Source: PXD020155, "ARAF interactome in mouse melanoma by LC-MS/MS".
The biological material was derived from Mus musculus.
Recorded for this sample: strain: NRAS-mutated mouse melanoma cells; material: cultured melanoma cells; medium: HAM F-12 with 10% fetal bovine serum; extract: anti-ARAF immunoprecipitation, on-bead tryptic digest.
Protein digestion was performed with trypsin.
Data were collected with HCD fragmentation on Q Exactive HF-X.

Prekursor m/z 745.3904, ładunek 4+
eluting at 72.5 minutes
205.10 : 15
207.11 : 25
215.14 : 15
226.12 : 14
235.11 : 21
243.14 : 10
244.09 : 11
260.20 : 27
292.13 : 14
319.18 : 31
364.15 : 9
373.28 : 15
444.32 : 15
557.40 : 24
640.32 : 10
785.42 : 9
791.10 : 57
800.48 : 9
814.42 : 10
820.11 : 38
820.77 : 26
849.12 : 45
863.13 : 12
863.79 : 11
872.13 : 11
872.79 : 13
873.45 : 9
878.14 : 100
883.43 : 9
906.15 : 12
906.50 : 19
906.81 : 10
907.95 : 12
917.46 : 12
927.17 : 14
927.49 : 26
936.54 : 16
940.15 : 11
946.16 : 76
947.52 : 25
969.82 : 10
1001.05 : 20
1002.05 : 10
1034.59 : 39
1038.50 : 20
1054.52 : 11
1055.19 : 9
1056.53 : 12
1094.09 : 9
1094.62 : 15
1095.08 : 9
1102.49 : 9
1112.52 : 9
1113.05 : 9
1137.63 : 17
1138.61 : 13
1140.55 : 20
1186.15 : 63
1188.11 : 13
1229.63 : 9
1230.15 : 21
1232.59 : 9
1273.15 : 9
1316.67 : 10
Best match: AAGFSSSPSWEGRKGPQTLSFQDIALLK, probability 99%
PTMs: none
Chemical formula: C134H208N36O41
Calculated monoisotopic mass: 2977.5298 Da
Mass error: +0.9 ppm
Share of listed intensity explained: 58%
Source protein: ATP-dependent RNA helicase DHX29 (Dhx29, Q6PGC1)
Residues: 1186-1213
Measured neutral mass: 2977.532 Da
Order taken from the database: G3-F4, G12-L19, S20-F21, Q22-D23, L27-K28
Fragment matches: 260.20: y2, 373.28: y3, 444.32: y4, 557.40: y5, 800.48: y7, 1034.59: y9, 936.54: y17²⁺, 1001.05: y18²⁺, 1094.09: y19²⁺, 1137.63: y20²⁺, 1186.15: y21²⁺, 791.10: y21³⁺, 820.11: y22³⁺, 1273.15: y23²⁺, 849.12: y23³⁺, 1316.67: y24²⁺, 878.14: y24³⁺, 946.16: y26³⁺, 969.82: y27³⁺, 205.10: internal GF, 207.11: internal FS-CO, 215.14: internal TL, 226.12: internal PQ, 235.11: internal FS, 244.09: internal QD, 292.13: internal GFS